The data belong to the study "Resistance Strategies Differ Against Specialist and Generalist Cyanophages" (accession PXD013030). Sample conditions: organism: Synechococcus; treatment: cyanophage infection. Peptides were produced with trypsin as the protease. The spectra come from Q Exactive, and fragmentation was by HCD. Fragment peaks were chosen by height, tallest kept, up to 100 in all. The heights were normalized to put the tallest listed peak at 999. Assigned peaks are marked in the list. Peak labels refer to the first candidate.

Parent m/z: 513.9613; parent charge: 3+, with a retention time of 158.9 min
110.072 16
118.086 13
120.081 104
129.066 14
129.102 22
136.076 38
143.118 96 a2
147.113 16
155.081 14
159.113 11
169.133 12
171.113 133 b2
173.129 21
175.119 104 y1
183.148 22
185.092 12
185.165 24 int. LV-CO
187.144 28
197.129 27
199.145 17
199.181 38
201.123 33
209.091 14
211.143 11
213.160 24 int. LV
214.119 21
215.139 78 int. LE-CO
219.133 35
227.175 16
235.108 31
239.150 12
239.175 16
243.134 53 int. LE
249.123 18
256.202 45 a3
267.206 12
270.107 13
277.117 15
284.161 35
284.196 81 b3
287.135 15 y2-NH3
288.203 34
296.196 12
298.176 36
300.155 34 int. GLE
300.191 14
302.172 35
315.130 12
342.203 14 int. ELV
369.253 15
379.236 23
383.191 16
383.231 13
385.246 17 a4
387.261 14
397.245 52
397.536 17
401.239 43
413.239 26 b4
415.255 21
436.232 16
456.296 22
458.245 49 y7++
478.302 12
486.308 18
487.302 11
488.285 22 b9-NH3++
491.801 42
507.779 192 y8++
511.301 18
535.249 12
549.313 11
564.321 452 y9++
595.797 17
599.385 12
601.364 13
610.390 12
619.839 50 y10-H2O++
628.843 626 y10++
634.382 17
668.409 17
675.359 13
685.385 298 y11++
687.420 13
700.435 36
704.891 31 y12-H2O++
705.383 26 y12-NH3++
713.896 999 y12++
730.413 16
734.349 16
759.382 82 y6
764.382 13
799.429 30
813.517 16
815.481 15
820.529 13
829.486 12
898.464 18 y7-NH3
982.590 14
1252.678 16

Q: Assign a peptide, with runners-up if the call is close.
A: LGLELVRPNLMER
Posterior probability: 0.99